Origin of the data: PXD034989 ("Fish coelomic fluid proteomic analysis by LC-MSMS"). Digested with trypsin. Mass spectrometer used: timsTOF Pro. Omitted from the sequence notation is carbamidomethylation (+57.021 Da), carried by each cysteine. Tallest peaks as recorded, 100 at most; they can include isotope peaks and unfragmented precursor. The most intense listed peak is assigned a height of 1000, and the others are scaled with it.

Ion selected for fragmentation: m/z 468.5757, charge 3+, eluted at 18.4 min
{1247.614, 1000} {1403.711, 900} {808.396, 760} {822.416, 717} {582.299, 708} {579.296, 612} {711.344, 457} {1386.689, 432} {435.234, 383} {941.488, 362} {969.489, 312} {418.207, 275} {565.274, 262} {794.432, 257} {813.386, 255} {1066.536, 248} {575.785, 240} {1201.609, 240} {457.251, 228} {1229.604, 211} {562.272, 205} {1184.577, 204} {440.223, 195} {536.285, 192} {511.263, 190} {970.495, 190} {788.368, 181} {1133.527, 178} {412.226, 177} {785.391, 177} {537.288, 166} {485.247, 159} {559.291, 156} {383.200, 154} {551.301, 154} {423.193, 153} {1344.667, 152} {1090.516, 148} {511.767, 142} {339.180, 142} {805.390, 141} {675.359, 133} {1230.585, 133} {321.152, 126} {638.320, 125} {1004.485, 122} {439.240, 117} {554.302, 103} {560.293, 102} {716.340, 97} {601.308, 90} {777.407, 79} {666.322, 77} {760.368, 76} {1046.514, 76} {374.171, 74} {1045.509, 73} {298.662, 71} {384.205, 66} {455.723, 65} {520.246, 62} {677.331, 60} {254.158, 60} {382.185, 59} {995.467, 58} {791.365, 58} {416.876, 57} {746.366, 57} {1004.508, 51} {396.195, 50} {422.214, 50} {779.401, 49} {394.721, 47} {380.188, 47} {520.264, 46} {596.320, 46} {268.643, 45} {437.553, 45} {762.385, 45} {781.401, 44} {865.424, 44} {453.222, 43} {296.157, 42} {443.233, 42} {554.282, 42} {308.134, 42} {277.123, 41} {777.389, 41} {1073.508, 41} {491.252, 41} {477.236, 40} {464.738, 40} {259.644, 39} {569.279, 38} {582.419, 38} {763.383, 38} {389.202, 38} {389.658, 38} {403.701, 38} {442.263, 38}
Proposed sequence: RPEGRPEFPYR, secure, 99%
Formula: C63H94N20O17
Monoisotopic mass: 1402.7106 Da
Error: -3.8 ppm
Share of listed intensity explained: 65%
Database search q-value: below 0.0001
Residues whose order the peaks leave open: none
Annotation:
y(10) 1247.614
p 1403.711
y(6) 808.396
b(7) 822.416
y(4) 582.299
b(5)-NH3 579.296
y(5) 711.344
y(3) 435.234
a(8) 941.488
b(8) 969.489
y(3)-NH3 418.207
y(4)-NH3 565.274
b(9) 1066.536
y(9)++ 575.785
a(10) 1201.609
b(10) 1229.604
b(4) 440.223
y(8)++ 511.263
b(8) 13C 970.495
y(9)-NH3 1133.527
a(4) 412.226
b(8)++ 485.247
b(3) 383.200
b(4)-NH3 423.193
y(8)++ 13C 511.767
b(7)-NH3 805.390
b(6)-H2O 675.359
y(10)-NH3 1230.585
y(2)-NH3 321.152
y(8)-NH3 1004.485
int PEGRPE 666.322
int PEF 374.171
b(5)++ 298.662
b(3) 13C 384.205
b(2) 254.158
y(6)-NH3 791.365
y(6)-NH3++ 396.195
b(4)-H2O 422.214
b(5) 596.320